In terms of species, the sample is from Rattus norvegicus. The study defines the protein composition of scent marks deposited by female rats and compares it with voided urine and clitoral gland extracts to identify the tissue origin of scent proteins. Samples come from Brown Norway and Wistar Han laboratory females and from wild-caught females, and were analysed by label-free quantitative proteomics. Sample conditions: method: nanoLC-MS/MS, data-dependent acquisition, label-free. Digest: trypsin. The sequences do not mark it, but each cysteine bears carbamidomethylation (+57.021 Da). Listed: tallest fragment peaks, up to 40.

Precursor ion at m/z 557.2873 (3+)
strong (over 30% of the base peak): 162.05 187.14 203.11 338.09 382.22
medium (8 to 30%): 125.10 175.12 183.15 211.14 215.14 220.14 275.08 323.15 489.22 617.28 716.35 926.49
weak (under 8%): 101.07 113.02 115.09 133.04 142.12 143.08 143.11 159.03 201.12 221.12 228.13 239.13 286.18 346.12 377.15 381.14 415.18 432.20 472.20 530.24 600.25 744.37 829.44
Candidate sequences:
#1 TIAACNLPIVQGPCR, probability 99%
Modifications: only the fixed ones
Chemical formula: C70H120N22O21S2
Monoisotopic mass: 1668.8440 Da
Mass error: -2.3 ppm
Backbone bonds with an ion: 9 of 14
Species: Rattus norvegicus
Precursor neutral mass: 1668.840 Da
Peak annotations: 101.07 [immonium Q], 133.04 [immonium C(cam)], 175.12 [y1], 187.14 [a2], 215.14 [b2], 286.18 [b3], 346.12 [internal ACN], 415.18 [y3-NH3], 432.20 [y3], 472.20 [y4-NH3], 489.22 [y4], 600.25 [y5-NH3], 617.28 [y5], 716.35 [y6], 744.37 [b7], 829.44 [y7], 926.49 [y8]